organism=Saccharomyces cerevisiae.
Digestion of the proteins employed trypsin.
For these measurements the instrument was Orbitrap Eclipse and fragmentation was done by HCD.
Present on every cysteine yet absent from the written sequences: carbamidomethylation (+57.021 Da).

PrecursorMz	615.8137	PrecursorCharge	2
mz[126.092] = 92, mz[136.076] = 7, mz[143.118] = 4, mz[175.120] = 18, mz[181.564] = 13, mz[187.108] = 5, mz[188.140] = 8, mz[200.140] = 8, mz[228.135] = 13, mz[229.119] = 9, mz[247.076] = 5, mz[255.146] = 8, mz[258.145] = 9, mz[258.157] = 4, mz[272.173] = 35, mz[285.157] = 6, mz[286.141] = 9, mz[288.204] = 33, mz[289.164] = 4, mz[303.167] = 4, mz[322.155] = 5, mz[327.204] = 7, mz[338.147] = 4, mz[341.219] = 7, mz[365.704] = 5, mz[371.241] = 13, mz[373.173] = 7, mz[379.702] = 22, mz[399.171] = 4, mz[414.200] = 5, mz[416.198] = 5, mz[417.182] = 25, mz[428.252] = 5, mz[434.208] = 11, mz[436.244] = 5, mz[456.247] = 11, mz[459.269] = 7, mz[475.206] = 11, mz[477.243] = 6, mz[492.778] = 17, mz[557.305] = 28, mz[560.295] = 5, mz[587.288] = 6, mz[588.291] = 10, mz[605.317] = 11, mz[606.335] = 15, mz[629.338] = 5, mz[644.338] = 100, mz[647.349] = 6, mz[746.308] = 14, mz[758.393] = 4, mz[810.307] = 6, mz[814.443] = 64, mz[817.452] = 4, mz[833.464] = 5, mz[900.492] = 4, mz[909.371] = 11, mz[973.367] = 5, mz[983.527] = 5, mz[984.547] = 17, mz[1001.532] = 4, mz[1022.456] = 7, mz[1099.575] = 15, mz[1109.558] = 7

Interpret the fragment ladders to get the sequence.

The precursor m/z of 615.8137 at charge 2+ translates to a neutral mass of 1229.613 Da.

y-ion series, C-terminus onward, starting at 19.018 (water plus a proton):
y1 175.120: +156.102 = R
y2 272.173: +97.053 = P
y3 371.241: +99.068 = V
y? 557.305: +186.064 = tentatively W, or A + D, or E + G, order unknown
y? 644.338: +87.033 = S
y? 814.443: +170.105 = tentatively A + V, or G + L/I, order unknown
y? 984.547: +170.104 = tentatively A + V, or G + L/I, order unknown
y? 1099.575: +115.028 = D
Intact peptide (MH+) less the final y ion: 131.05 = M

b ladder, starting at 1.007 for a proton, read from the N-terminus:
b2 247.076: +246.069 = tentatively D + M, order unknown
b? 417.182: +170.106 = tentatively A + V, or G + L/I, order unknown
b? 587.288: +170.106 = tentatively A + V, or G + L/I, order unknown

The steps fix MD[170.106 Da][170.106 Da]S[186.064 Da]VPR, where a mass stands for residues that they leave open.

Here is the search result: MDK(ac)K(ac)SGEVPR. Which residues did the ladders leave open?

Gap 170.106 -> K(ac) (170.106)
Gap 170.106 -> K(ac) (170.106)
Gap 186.064 -> GE (186.064)
Calculated mass 1229.607 Da; observed 1229.613 Da.

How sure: fairly high
Fragment annotation: 126.092 is Imm-K(ac)-NH3, 143.118 is Imm-K(ac), 175.120 is y1, 229.119 is int EV, 247.076 is b2, 255.146 is y2-NH3, 258.145 is int K(ac)S, 272.173 is y2, 286.141 is int DK(ac), 341.219 is int K(ac)K(ac), 371.241 is y3, 373.173 is int SGEV, 399.171 is b3-H2O, 417.182 is b3, 428.252 is int K(ac)K(ac)S, 456.247 is int DK(ac)K(ac), 492.778 is y8^2, 557.305 is y5, 587.288 is b4, 644.338 is y6, 814.443 is y7, 984.547 is y8, 1099.575 is y9